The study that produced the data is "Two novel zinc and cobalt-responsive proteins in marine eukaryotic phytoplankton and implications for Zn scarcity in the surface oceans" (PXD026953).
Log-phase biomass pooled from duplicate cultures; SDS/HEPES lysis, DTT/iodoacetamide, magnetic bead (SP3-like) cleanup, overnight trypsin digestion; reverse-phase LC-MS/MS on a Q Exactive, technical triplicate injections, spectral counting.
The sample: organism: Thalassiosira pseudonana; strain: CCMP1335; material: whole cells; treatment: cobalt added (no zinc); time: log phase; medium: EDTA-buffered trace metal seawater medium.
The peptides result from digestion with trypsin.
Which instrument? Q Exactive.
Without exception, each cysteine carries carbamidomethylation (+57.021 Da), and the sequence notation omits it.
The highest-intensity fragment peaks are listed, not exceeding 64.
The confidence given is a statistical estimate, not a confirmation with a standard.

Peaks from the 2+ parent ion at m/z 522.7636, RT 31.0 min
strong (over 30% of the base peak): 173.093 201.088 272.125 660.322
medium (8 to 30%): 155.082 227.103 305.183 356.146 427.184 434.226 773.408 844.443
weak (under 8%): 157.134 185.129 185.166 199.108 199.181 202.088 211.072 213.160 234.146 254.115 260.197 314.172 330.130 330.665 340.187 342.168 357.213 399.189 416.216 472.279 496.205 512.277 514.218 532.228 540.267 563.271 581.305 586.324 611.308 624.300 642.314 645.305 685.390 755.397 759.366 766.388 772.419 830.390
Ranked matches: {"AEALPEEASK": 0.99}
Modified residues: none
Theoretical neutral mass: 1043.5135 Da
Mass error: -0.8 ppm
Share of listed intensity explained: 88%
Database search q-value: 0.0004
From protein: ATP synthase subunit b (THAPSDRAFT_24864, B8CCH4)
Labelled peaks:
y2 234.146
y3 305.183
y4 434.226
y5 563.271
y6 660.322
y6 2+ 330.665
y7 773.408
y8 844.443
b2 201.088
b3 272.125
b6 611.308
y4-H2O 416.216
y6-H2O 642.314
y7-H2O 755.397
b3-H2O 254.115
a2 173.093
int(AL-CO) 157.134
int(AL) 185.129
int(PE-CO) 199.108
int(PE) 227.103
int(EAL) 314.172
int(EEA) 330.130
int(LPE) 340.187
int(PEE) 356.146
int(PEEA) 427.184
int(PEEAS) 514.218